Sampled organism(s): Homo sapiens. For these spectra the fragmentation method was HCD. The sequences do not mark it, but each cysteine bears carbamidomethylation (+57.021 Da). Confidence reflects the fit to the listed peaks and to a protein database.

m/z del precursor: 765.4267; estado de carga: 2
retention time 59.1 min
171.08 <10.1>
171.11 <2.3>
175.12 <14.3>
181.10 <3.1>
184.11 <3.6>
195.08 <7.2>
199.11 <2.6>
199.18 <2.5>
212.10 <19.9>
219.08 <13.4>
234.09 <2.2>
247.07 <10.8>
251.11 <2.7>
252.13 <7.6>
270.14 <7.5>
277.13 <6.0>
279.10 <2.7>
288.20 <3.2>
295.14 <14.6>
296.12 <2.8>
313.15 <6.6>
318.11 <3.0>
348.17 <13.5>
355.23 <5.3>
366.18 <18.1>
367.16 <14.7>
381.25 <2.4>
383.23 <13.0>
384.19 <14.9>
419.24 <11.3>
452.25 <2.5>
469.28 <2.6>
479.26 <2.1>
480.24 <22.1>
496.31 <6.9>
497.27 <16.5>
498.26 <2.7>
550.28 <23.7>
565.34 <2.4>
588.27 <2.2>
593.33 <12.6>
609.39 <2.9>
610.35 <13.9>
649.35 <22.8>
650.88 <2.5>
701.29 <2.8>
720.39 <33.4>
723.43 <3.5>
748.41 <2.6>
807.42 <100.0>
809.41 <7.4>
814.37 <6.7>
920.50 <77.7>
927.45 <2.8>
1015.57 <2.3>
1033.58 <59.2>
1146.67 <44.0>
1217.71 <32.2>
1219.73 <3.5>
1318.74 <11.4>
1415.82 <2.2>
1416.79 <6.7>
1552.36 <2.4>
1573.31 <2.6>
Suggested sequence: NPTALLLSAVMMLR (0.99)
Chemical formula: C67H120N18O18S2
Monoisotopic mass: 1528.8469 Da
Precursor mass error: -5.3 ppm
Cleavages seen: 13 of 13
From protein: Isocitrate dehydrogenase [NAD] subunit alpha, mitochondrial (IDH3A, P50213)
Position in protein: 303-316
Order not fixed by the main ion series: none
Annotation: [(807.42, "y7"), (920.50, "y8"), (1033.58, "y9"), (1146.67, "y10"), (720.39, "y6"), (1217.71, "y11"), (550.28, "y4"), (649.35, "y5"), (480.24, "b5-NH3"), (212.10, "b2"), (366.18, "b4-H2O"), (497.27, "b5"), (384.19, "b4"), (367.16, "b4-NH3"), (295.14, "b3-H2O"), (175.12, "y1"), (610.35, "b6"), (383.23, "int PTAL"), (593.33, "b6-NH3"), (1318.74, "y12"), (419.24, "y3"), (252.13, "int PTA-H2O"), (270.14, "int PTA"), (195.08, "b2-NH3"), (496.31, "int PTALL"), (313.15, "b3"), (184.11, "a2"), (723.43, "b7"), (288.20, "y2"), (181.10, "int PT-H2O"), (609.39, "int PTALLL"), (296.12, "b3-NH3"), (199.11, "int PT"), (469.28, "a5"), (650.88, "y12-H2O++"), (1015.57, "y9-H2O"), (171.11, "int AV"), (1415.82, "y13"), (479.26, "b5-H2O")]